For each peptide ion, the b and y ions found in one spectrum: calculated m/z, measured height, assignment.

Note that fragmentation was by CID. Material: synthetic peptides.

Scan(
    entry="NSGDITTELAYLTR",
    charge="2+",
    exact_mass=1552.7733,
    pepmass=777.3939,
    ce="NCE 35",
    mass_to_charge=[276.167, 374.131, 389.251, 487.215, 534.290, 552.314, 588.262, 623.351, 676.856, 689.310, 720.372, 736.435, 818.353, 865.478, 931.437, 966.525, 1002.474, 1067.573, 1165.537, 1180.657, 1278.621, 1295.684, 1352.706, 1379.669],
    I=[8, 13, 21, 15, 2, 54, 7, 36, 2, 3, 5, 29, 7, 23, 14, 41, 24, 100, 17, 20, 11, 6, 12, 5],
    ion=["y2", "b4", "y3", "b5", "y9++", "y4", "b6", "y5", "y12++", "b7", "y13++", "y6", "b8", "y7", "b9", "y8", "b10", "y9", "b11", "y10", "b12", "y11", "y12", "b13"]
)

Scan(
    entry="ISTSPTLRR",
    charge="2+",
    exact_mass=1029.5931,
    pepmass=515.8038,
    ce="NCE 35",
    mass_to_charge=[175.119, 201.123, 273.180, 302.171, 321.706, 331.220, 365.222, 389.203, 415.746, 428.748, 444.304, 459.262, 486.256, 545.352, 587.304, 642.405, 700.388, 729.437, 830.484, 856.489, 917.516],
    I=[49, 20, 1, 2, 65, 68, 48, 16, 100, 7, 10, 100, 17, 7, 2, 58, 4, 14, 14, 88, 11],
    ion=["y1", "b2", "y4++", "b3", "y5++", "y2", "y6++", "b4", "y7++", "b8++", "y3", "y8++", "b5", "y4", "b6", "y5", "b7", "y6", "y7", "b8", "y8"]
)

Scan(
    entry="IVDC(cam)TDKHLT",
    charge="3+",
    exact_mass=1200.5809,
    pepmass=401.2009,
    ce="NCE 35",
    mass_to_charge=[185.608, 213.160, 249.655, 328.187, 437.708, 485.227, 495.221, 541.769, 544.756],
    I=[15, 9, 2, 1, 5, 6, 100, 5, 39],
    ion=["y3++", "b2", "y4++", "b3", "y7++", "b8++", "y8++", "b9++", "y9++"]
)

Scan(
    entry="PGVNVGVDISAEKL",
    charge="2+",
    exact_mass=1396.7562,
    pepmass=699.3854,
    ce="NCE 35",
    mass_to_charge=[254.150, 260.197, 368.193, 389.239, 460.277, 467.261, 515.793, 524.283, 547.309, 622.348, 623.351, 633.838, 660.393, 738.378, 775.420, 851.462, 874.488, 931.509, 938.494, 1009.531, 1030.578, 1138.574, 1144.621, 1243.689, 1266.669, 1300.711],
    I=[6, 7, 14, 3, 5, 27, 4, 4, 23, 2, 15, 6, 30, 27, 25, 10, 9, 100, 5, 6, 18, 25, 21, 5, 1, 4],
    ion=["b3", "y2", "b4", "y3", "y4", "b5", "y10++", "b6", "y5", "y12++", "b7", "b13++", "y6", "b8", "y7", "b9", "y8", "y9", "b10", "b11", "y10", "b12", "y11", "y12", "b13", "y13"]
)

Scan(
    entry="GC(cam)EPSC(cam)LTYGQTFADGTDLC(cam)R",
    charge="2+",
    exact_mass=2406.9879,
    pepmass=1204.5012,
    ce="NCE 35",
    mass_to_charge=[448.234, 531.187, 563.261, 642.288, 664.308, 670.799, 691.217, 721.330, 804.302, 836.357, 859.396, 905.349, 907.394, 939.411, 982.927, 1031.454, 1054.462, 1068.412, 1095.975, 1125.434, 1155.510, 1175.990, 1253.493, 1283.568, 1340.590, 1354.540, 1501.609, 1503.653, 1572.646, 1604.701, 1687.673, 1717.785, 1744.694, 1845.742, 1877.816, 1960.769, 1964.848],
    I=[13, 6, 8, 2, 3, 8, 3, 52, 13, 29, 2, 15, 48, 8, 2, 100, 44, 26, 6, 8, 61, 5, 16, 11, 71, 10, 10, 50, 8, 47, 31, 15, 2, 3, 11, 5, 2],
    ion=["y3", "b5", "y4", "y11++", "y5", "y12++", "b6", "y6", "b7", "y7", "y15++", "b8", "y8", "y16++", "y17++", "y18++", "y9", "b9", "y19++", "b10", "y10", "y20++", "b11", "y11", "y12", "b12", "b13", "y13", "b14", "y14", "b15", "y15", "b16", "b17", "y16", "b18", "y17"]
)

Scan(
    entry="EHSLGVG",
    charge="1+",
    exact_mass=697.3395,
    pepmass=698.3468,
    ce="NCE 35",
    mass_to_charge=[267.109, 354.141, 432.245, 467.225, 524.246, 569.304, 623.315],
    I=[5, 6, 8, 8, 15, 2, 100],
    ion=["b2", "b3", "y5", "b4", "b5", "y6", "b6"]
)

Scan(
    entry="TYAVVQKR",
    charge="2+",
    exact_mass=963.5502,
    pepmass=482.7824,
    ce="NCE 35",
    mass_to_charge=[175.119, 265.118, 336.155, 350.727, 431.272, 432.259, 530.341, 629.409, 700.446, 790.446],
    I=[100, 50, 50, 75, 25, 50, 75, 50, 100, 75],
    ion=["y1", "b2", "b3", "y6++", "y3", "y7++", "y4", "y5", "y6", "b7"]
)

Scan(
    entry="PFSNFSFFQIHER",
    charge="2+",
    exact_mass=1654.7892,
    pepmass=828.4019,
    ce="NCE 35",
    mass_to_charge=[245.128, 304.162, 332.160, 441.220, 446.203, 532.270, 554.305, 593.272, 605.804, 662.825, 680.304, 682.363, 706.341, 741.346, 779.875, 974.441, 976.500, 1063.532, 1102.499, 1210.600, 1215.583, 1324.643, 1352.642, 1411.675, 1481.685, 1558.744],
    I=[3, 12, 8, 48, 8, 4, 35, 21, 6, 11, 7, 40, 70, 2, 27, 5, 43, 100, 10, 27, 16, 15, 16, 25, 9, 2],
    ion=["b2", "y2", "b3", "y3", "b4", "y8++", "y4", "b5", "y9++", "y10++", "b6", "y5", "y11++", "b12++", "y12++", "b8", "y7", "y8", "b9", "y9", "b10", "y10", "b11", "y11", "b12", "y12"]
)

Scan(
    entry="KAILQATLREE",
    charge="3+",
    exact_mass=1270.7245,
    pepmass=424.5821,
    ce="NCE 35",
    mass_to_charge=[148.060, 157.115, 200.139, 213.657, 273.648, 277.687, 313.223, 324.172, 359.690, 363.729, 426.307, 433.204, 480.261, 498.322, 536.803, 546.288, 554.366, 562.843, 572.322, 625.403, 647.336, 718.373, 726.451],
    I=[7, 2, 3, 1, 8, 55, 43, 47, 27, 43, 29, 36, 3, 24, 2, 62, 49, 100, 5, 33, 38, 33, 5],
    ion=["y1", "b3++", "b2", "b4++", "y4++", "b5++", "b3", "y5++", "y6++", "b7++", "b4", "y3", "y8++", "b9++", "y9++", "y4", "b5", "b10++", "y10++", "b6", "y5", "y6", "b7"]
)

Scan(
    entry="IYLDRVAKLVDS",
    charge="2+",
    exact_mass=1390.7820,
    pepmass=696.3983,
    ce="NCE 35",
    mass_to_charge=[221.077, 277.155, 320.145, 390.239, 433.229, 444.269, 480.287, 505.266, 536.829, 558.325, 561.324, 586.364, 632.361, 639.856, 643.877, 661.367, 731.430, 760.435, 831.472, 887.531, 959.567, 1002.558, 1072.651, 1115.642],
    I=[2, 8, 3, 1, 3, 2, 8, 5, 36, 5, 9, 43, 7, 13, 100, 6, 1, 6, 30, 7, 29, 2, 12, 7],
    ion=["y2", "b2", "y3", "b3", "y4", "y8++", "b8++", "b4", "b9++", "y10++", "y5", "b10++", "y6", "y11++", "b11++", "b5", "y7", "b6", "b7", "y8", "b8", "y9", "b9", "y10"]
)